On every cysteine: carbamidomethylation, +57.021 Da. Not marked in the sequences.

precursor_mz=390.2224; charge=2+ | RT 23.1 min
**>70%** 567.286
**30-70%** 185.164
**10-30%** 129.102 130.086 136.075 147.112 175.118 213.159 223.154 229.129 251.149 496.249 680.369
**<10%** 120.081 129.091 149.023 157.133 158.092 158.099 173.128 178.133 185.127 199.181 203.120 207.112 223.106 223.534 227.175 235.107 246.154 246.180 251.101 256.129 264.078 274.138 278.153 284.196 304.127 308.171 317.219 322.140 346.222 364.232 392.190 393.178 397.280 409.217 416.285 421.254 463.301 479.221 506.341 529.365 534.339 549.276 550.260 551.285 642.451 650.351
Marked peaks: 175.118 is y1 +R, 246.154 is y2 +A, 409.217 is y3 +Y, 496.249 is y4 +S, 567.286 is y5 +A, 680.369 is y6 +L, 213.159 is b2 +VL, 284.196 is b3 +A, 158.092 is y1-NH3, 229.129 is y2-NH3, 392.190 is y3-NH3, 479.221 is y4-NH3, 549.276 is y5-H2O, 550.260 is y5-NH3, 185.164 is a2, 157.133 is int(LA-CO), 185.127 is int(LA), 207.112 is int(YA-CO), 223.106 is int(SY-CO), 235.107 is int(YA), 251.101 is int(SY), 304.127 is int(ASY-H2O), 322.140 is int(ASY), 393.178 is int(ASYA), 136.075 is imm Y
Call: VLASYAR
Estimated probability: 0.99
PTMs: none; Elemental formula: C35H58N10O10; Bond coverage: 6 of 6; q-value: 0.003; Order not fixed by the main ion series: none

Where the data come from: Taxon: Mus musculus. The sample: material: male germ cells; fraction: fraction 4. Peptides were generated by digestion with trypsin. Peptides were fragmented with HCD and the spectra were recorded on Q Exactive HF.